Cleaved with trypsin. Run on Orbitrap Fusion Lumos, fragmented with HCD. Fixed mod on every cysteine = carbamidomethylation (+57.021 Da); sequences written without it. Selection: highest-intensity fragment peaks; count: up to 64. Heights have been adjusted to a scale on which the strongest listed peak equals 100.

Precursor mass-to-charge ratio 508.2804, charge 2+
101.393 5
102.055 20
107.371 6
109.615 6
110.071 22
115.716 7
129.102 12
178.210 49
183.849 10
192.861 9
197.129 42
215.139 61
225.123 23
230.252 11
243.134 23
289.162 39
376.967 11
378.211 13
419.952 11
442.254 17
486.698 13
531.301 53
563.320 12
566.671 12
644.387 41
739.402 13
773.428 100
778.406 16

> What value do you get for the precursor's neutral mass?
That works out to 1014.546 Da: (m/z − 1.00728) × 2.

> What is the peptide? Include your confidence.
EIELK(gg)NR
Conf.: near certain

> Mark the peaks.
a1 102.055; a2 215.139; b2-H2O 225.123; b2 243.134; y2 289.162; y5-H2O²⁺ 378.211; y3 531.301; y4 644.387; y5 773.428

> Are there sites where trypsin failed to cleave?
It has none.

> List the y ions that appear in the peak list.
y2, y3, y4 and y5.

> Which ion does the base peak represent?
You are looking at y5 at m/z 773.428, which corresponds to the last 5 residues (ELKNR), charge 1+.